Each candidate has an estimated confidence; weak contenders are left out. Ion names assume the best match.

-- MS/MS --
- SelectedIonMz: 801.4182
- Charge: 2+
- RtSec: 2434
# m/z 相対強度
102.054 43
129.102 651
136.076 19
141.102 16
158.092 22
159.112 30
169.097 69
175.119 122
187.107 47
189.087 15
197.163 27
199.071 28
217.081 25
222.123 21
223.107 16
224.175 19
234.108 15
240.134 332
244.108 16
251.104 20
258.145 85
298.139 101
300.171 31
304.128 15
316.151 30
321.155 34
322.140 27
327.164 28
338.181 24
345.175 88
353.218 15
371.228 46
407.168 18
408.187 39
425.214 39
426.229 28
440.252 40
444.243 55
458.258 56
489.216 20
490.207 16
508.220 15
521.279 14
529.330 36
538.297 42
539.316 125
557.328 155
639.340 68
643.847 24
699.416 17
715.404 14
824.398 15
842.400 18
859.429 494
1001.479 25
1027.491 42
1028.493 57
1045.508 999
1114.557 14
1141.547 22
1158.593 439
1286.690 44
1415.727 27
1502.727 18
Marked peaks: 175.119 = y1 +R | 338.181 = y2 +Y | 425.214 = y3 +S | 538.297 = y4 +L | 639.340 = y5 +T | 859.429 = y7 +GY | 1045.508 = y8 +W | 1158.593 = y9 +I | 1286.690 = y10 +K | 643.847 = y10++ | 1415.727 = y11 +E | 187.107 = b2 +VS | 316.151 = b3 +E | 444.243 = b4 +K | 557.328 = b5 +I | 158.092 = y1-NH3 | 321.155 = y2-NH3 | 408.187 = y3-NH3 | 842.400 = y7-NH3 | 1027.491 = y8-H2O | 169.097 = b2-H2O | 298.139 = b3-H2O | 426.229 = b4-H2O | 539.316 = b5-H2O | 159.112 = a2 | 529.330 = a5 | 189.087 = internal SE-CO | 199.071 = internal SE-H2O | 217.081 = internal SE | 223.107 = internal SY-CO | 240.134 = internal EK-H2O | 244.108 = internal WG | 251.104 = internal SY | 258.145 = internal EK | 300.171 = internal IW | 304.128 = internal GYT-H2O | 322.140 = internal GYT | 327.164 = internal SEK-H2O | 345.175 = internal SEK | 353.218 = internal EKI-H2O | 371.228 = internal EKI | 407.168 = internal WGY | 458.258 = internal SEKI | 508.220 = internal WGYT | 102.054 = imm. E | 136.076 = imm. Y
Sequences that fit:
1. VSEKIWGYTLSYR: confident
Modifications: none
Chemical formula: C75H112N18O21
Monoisotopic mass: 1600.8249 Da
Precursor mass error: -1.9 ppm
Explained intensity: 80%

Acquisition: Recorded for this sample: run type: standard. The experiment used HCD for fragmentation. Material: synthetic peptides.